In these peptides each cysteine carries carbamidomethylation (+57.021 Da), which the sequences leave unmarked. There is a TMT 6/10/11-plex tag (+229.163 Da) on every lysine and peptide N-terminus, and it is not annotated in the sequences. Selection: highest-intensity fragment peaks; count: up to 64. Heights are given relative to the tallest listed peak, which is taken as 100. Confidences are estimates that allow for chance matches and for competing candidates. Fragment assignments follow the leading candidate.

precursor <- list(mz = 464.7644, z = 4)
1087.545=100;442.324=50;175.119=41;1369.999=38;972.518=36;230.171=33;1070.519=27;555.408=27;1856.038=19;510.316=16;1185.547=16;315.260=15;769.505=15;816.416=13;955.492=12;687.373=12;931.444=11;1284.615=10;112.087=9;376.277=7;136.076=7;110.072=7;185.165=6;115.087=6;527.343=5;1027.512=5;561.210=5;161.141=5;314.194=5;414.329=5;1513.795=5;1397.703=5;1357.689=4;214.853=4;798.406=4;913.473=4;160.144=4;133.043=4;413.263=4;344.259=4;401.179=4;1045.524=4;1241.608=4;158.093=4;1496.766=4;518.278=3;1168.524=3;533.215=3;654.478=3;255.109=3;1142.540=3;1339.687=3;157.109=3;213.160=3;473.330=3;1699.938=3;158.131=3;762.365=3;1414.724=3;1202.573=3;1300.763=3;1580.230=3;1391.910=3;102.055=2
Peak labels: 175.119 is y1; 527.343 is y4; 687.373 is y5; 816.416 is y6; 972.518 is y7; 1087.545 is y8; 1202.573 is y9; 1414.724 is y11; 1513.795 is y12; 442.324 is b2; 555.408 is b3; 654.478 is b4; 769.505 is b5; 157.109 is y1-H2O; 158.093 is y1-NH3; 314.194 is y2-NH3; 413.263 is y3-NH3; 510.316 is y4-NH3; 798.406 is y6-H2O; 955.492 is y7-NH3; 1070.519 is y8-NH3; 1185.547 is y9-NH3; 1284.615 is y10-NH3; 1397.703 is y11-NH3; 1496.766 is y12-NH3; 315.260 is a1; 414.329 is a2; 1856.038 is precursor; 185.165 is VL-CO internal; 213.160 is VL internal; 401.179 is DRE internal; 561.210 is DREC internal; 102.055 is imm(E); 112.087 is imm(R-NH3); 133.043 is imm(C(cam)); 230.171 is cleaved tag
Top hit: IVLVDDRECPVRR (confidence 99%)
Modified residues: only the fixed ones | Theoretical neutral mass: 1855.0301 Da | Backbone bonds with an ion: 10 of 12 | Source protein: Phosphoribosylformylglycinamidine synthase (PFAS, O15067) | Protein positions: 598-610 | Precursor neutral mass: 1855.028 Da | Order taken from the database: P10-R12

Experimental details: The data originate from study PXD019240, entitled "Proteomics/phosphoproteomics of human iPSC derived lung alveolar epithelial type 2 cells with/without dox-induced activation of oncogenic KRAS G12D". The sample was sourced from Homo sapiens. Sample conditions: strain: iPSC line with NKX2-1 GFP and SFTPC tdTomato reporters; material: iPSC-derived alveolar epithelial type 2 cells; genotype: doxycycline-inducible KRAS G12D in AAVS1; extract: whole proteome; tmt mix: doxycycline vs vehicle. Protein digestion was performed with trypsin. MS used: Q Exactive HF-X. Peaks come from MaxQuant's processed lists, in which most multiply charged fragments are given as 1+.